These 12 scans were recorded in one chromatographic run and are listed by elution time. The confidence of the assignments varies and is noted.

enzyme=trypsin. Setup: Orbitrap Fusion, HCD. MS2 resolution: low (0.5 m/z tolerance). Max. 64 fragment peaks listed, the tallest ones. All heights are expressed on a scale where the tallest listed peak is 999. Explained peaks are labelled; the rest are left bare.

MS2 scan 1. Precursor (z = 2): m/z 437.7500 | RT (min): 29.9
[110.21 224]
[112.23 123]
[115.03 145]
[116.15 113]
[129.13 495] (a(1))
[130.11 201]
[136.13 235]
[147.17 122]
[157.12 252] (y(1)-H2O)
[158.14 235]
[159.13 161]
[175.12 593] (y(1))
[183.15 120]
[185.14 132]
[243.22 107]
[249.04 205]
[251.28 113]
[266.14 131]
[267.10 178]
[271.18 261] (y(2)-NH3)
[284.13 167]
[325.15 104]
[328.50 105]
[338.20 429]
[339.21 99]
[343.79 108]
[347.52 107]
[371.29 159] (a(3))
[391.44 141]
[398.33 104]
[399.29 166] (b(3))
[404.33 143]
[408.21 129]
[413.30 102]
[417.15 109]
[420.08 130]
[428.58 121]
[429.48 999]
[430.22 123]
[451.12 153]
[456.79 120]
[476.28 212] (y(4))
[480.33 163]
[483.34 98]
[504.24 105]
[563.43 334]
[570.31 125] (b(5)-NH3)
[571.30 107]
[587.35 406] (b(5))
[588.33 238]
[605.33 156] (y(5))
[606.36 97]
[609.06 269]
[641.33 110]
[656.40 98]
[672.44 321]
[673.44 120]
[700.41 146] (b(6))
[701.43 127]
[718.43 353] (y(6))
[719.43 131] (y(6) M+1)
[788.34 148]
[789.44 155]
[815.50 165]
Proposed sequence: RLEMGIR (99%)
Mods: none | Backbone bonds with an ion: 5 of 6 | Residues the ladder does not order: M4-G5

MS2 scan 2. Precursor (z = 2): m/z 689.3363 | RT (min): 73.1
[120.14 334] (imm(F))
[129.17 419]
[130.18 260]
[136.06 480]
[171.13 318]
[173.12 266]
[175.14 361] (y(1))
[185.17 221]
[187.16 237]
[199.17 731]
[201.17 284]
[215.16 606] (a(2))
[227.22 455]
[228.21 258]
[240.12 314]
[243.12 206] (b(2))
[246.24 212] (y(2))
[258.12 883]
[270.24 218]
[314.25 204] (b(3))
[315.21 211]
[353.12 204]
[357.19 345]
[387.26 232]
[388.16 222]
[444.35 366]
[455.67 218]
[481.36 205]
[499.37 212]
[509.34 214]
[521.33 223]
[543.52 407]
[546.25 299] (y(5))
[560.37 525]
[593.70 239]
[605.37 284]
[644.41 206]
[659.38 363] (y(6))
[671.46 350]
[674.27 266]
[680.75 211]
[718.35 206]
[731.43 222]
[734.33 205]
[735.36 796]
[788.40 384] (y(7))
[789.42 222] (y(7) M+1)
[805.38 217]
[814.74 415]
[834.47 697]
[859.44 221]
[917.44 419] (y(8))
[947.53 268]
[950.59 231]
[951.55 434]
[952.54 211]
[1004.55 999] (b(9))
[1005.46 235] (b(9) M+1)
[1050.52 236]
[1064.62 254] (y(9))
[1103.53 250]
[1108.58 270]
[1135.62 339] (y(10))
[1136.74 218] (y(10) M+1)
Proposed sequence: EIAFEELGS(fo)QAR (85%); or another sequence or form (15%)
Mods: formylation on S9 | Backbone bonds with an ion: 9 of 11 | Residues the ladder does not order: E1-I2, G8-S9

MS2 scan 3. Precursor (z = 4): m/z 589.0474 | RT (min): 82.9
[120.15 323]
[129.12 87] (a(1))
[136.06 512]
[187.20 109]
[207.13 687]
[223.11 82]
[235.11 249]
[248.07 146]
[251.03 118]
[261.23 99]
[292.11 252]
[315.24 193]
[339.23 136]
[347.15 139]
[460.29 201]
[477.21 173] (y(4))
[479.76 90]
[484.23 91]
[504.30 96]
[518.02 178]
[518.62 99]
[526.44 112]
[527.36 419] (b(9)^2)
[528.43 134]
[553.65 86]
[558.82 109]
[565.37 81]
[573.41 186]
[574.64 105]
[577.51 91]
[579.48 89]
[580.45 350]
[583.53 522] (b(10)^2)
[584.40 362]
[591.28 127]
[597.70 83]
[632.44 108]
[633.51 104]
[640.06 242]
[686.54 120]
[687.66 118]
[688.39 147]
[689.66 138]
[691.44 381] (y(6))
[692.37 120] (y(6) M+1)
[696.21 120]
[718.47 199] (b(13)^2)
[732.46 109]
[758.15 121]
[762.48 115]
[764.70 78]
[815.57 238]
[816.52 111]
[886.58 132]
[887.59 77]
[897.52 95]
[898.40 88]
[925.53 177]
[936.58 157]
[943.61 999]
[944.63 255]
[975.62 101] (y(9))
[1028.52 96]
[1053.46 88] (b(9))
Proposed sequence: RHNN(deam)QGESELIVGNLTLNMGR (35%); or RHN(deam)NQGESELIVGNLTLNMGR (30%); or RHNNQ(deam)GESELIVGNLTLNMGR (10%); or another sequence or form (25%)

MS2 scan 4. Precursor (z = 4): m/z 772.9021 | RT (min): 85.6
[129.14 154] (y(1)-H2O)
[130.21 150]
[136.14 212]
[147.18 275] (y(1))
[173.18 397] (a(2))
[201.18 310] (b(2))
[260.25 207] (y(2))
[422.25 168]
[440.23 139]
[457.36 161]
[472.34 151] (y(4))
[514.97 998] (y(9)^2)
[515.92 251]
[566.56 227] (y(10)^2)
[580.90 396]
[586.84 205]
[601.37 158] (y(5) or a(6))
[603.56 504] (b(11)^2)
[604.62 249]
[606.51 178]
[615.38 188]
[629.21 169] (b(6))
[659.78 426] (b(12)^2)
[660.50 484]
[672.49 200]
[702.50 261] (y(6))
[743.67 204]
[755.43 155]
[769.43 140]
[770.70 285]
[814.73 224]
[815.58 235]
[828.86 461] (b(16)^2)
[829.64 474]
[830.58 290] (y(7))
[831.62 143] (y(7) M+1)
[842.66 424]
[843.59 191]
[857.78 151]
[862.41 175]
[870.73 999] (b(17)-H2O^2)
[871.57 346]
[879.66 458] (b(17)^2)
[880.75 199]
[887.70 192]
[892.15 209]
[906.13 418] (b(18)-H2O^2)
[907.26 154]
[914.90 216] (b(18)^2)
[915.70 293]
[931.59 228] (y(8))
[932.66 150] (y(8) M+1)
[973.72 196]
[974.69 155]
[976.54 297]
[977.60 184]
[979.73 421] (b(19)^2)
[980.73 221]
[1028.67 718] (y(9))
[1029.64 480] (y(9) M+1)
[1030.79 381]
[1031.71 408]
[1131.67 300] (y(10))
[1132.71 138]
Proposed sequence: SLGFSHPVDHQLPAGITAECPTQTEIVLK (90%)

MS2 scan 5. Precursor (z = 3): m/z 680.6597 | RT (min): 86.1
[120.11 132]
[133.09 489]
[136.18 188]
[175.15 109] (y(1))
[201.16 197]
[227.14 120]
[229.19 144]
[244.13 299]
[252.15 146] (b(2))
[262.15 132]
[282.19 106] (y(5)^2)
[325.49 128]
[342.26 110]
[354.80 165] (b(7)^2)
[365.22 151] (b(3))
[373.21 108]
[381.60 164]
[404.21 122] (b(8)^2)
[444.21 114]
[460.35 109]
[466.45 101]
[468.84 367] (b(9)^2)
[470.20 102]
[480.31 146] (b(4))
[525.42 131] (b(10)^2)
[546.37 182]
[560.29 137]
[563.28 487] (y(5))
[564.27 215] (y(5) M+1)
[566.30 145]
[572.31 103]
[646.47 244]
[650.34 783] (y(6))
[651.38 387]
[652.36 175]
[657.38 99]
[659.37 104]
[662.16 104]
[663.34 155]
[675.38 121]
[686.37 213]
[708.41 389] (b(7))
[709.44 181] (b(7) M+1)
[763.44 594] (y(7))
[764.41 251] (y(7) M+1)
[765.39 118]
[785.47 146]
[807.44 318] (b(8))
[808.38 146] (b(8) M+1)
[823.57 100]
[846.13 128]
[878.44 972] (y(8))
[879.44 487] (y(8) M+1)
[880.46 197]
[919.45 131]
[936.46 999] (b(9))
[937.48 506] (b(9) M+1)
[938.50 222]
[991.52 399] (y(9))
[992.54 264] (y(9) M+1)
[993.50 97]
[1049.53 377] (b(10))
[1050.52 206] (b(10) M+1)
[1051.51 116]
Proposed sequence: NHLN[+0.9840]GNGVEIIDISPMGCR (60%); or NHLNGN[+0.9840]GVEIIDISPMGCR (25%)

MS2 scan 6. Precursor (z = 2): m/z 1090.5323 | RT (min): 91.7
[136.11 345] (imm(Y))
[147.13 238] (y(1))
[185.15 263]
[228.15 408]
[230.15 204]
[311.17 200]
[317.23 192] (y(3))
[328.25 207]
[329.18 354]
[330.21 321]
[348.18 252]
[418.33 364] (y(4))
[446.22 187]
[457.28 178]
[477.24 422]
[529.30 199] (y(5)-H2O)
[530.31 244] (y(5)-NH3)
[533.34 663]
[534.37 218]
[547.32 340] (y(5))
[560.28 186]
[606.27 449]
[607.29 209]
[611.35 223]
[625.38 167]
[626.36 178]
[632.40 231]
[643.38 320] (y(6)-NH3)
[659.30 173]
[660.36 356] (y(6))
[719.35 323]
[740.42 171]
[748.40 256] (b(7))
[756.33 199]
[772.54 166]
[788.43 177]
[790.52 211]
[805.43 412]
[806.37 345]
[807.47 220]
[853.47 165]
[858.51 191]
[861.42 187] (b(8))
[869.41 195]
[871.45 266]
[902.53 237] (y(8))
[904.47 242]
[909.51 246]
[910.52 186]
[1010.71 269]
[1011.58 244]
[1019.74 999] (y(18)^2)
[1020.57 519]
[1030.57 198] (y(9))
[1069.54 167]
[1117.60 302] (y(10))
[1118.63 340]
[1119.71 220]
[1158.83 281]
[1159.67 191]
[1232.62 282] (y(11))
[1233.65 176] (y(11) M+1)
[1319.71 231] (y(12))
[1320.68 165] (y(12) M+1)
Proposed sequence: AAPSYEELSN(deam)SQELLETGIK (90%); or AAPSYEELSNSQ(deam)ELLETGIK (5%)
Mods: deamidation on N10 | Backbone bonds with an ion: 12 of 19 | Residues the ladder does not order: P3-E7, E13-L14, G18-I19

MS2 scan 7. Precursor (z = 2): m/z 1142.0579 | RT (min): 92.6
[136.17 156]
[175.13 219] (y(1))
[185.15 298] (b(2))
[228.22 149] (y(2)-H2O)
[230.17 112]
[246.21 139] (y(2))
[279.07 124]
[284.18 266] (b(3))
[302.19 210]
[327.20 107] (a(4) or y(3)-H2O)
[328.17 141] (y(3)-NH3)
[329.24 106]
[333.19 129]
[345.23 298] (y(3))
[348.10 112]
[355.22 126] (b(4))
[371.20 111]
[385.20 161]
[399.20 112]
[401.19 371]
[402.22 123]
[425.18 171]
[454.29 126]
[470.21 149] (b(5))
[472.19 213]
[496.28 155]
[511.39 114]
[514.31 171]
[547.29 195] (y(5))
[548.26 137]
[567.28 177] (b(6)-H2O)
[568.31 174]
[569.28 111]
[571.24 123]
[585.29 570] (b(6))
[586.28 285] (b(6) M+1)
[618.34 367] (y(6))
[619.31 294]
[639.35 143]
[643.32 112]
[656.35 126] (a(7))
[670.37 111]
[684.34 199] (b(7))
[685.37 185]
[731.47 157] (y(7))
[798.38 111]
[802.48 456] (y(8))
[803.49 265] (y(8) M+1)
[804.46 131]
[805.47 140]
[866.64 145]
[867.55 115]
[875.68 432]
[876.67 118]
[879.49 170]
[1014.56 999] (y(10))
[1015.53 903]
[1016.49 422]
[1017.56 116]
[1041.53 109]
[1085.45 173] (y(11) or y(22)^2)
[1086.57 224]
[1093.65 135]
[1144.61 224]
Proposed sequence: LAVADDVIDNN(deam)GAPDAIASDVAR (65%); or LAVADDVIDN(deam)NGAPDAIASDVAR (25%)

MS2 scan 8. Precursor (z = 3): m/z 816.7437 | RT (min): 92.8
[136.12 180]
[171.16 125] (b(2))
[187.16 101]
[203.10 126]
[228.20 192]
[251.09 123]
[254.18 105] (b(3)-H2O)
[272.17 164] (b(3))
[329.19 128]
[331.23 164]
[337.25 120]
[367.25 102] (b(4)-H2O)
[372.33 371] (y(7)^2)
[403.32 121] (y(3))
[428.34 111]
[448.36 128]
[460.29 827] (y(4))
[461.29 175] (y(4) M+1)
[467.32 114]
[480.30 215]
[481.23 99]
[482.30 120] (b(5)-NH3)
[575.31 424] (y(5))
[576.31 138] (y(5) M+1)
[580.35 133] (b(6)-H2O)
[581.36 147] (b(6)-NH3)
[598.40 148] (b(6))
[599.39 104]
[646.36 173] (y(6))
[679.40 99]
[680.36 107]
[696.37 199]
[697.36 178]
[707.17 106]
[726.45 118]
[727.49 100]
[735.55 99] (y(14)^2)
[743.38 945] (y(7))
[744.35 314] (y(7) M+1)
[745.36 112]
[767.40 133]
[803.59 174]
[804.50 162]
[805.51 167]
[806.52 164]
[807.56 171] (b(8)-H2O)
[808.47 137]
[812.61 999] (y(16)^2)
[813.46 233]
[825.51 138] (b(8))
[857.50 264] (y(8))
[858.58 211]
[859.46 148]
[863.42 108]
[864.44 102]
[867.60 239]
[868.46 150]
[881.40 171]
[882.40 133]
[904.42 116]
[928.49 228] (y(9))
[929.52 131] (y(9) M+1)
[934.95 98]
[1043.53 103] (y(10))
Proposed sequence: GITINVVQPGPIDTDANPAN(deam)GPMR (98%)
Mods: deamidation on N20 | Backbone bonds with an ion: 13 of 23 | Residues the ladder does not order: G1-I2, I4-V6, V7-Q8, P9-G10, P11-T14, P22-R24

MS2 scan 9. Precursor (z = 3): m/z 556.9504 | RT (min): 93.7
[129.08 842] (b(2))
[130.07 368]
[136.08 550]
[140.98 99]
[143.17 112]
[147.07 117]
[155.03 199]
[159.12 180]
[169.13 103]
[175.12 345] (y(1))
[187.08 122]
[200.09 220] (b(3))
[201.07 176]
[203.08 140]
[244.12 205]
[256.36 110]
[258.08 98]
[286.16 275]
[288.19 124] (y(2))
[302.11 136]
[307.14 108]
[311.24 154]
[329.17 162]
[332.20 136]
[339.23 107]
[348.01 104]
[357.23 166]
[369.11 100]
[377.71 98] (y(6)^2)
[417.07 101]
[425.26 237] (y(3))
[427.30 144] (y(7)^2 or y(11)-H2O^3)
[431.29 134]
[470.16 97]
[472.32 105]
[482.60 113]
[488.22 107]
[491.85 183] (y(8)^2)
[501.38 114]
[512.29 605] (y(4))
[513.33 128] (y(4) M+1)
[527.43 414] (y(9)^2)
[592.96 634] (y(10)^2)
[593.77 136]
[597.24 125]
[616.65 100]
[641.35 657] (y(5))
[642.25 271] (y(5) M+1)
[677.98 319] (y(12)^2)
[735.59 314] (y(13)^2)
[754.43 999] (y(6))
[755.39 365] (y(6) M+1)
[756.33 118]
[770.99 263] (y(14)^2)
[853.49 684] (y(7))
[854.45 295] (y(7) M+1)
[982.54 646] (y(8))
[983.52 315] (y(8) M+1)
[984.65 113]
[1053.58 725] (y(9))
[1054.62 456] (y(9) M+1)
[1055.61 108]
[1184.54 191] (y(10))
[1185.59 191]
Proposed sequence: GAAN(deam)GLMAEVLESHIR (95%)
Mods: deamidation on N4 | Backbone bonds with an ion: 13 of 15 | Residues the ladder does not order: G1-A2, G5-L6

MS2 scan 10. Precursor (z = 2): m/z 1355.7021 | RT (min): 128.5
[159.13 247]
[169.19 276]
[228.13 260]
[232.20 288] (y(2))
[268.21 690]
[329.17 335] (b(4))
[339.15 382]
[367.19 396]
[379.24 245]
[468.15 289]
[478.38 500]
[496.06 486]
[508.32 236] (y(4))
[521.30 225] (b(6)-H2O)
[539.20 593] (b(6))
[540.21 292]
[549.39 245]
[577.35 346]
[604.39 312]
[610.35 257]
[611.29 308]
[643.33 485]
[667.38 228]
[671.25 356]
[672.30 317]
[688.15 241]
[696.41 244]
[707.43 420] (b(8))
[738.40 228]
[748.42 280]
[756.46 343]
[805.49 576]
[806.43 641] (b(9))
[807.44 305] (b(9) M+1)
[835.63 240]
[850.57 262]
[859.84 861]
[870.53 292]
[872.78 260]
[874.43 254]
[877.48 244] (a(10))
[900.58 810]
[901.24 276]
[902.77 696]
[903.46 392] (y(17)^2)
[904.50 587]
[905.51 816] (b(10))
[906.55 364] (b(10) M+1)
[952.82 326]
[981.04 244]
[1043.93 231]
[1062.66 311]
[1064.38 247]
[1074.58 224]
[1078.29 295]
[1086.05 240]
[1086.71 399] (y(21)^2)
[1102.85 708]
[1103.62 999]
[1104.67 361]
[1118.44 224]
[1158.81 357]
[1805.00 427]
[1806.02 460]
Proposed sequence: AAGEPLPAVVPAGPDN(deam)PMGLYALYIGR (45%); or AAGEPLPAVVPAGPDNPMGLYALYIGR picked at isotope +1 (5%); or another sequence or form (50%)

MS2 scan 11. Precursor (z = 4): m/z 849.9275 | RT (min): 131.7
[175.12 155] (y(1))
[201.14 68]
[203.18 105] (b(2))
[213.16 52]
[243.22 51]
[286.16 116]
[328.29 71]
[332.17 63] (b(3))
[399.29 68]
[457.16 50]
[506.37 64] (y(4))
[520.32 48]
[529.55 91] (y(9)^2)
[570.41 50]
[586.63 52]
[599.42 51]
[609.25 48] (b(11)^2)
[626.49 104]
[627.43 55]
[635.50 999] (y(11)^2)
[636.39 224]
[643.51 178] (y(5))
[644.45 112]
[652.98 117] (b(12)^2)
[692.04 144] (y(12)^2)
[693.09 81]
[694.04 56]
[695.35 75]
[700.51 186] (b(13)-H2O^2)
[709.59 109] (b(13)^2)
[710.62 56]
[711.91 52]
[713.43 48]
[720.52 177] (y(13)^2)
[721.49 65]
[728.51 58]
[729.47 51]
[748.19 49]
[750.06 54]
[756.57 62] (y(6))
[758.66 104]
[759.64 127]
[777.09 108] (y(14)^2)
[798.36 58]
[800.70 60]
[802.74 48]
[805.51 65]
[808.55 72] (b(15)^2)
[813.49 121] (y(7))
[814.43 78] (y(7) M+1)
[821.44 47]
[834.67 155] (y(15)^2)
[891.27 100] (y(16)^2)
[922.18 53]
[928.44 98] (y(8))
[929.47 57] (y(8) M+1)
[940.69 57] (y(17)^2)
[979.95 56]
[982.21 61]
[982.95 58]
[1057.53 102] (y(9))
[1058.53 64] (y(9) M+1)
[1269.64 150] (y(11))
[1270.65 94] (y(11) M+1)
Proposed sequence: MAEQSLEAGHYSLVVLDLGLPDEDGLHFLAR picked at isotope +1 (85%); or another sequence or form (15%)
Mods: none | Backbone bonds with an ion: 19 of 30 | Residues the ladder does not order: M1-A2, Q4-Y11, P21-D22, F28-A30

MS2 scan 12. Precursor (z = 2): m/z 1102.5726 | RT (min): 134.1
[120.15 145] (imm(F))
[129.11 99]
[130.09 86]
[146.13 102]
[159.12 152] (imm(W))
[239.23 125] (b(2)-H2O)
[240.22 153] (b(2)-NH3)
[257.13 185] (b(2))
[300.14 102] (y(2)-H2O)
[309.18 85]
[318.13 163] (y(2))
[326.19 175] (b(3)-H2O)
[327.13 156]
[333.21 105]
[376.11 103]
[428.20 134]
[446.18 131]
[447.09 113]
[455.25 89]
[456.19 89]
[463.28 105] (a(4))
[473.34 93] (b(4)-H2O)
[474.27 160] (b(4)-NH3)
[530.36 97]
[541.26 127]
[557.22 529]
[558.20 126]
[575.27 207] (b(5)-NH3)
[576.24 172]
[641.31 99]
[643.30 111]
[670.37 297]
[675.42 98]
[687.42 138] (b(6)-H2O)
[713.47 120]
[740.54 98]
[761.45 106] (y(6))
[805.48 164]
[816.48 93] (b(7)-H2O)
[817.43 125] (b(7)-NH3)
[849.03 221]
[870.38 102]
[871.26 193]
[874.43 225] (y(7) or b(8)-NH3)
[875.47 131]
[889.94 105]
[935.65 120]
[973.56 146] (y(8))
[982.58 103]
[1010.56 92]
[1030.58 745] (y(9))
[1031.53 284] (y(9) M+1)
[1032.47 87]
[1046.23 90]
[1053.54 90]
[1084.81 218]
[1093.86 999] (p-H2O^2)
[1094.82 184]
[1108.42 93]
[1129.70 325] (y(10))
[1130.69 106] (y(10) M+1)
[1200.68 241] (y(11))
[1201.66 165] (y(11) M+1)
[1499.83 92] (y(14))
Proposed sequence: QQSFTIEGLAVGVIRN(deam)GDWL (90%)
Mods: deamidation on N16 | Backbone bonds with an ion: 8 of 19 | Residues the ladder does not order: S3-I6, E7-L9, V13-I14, R15-D18, W19-L20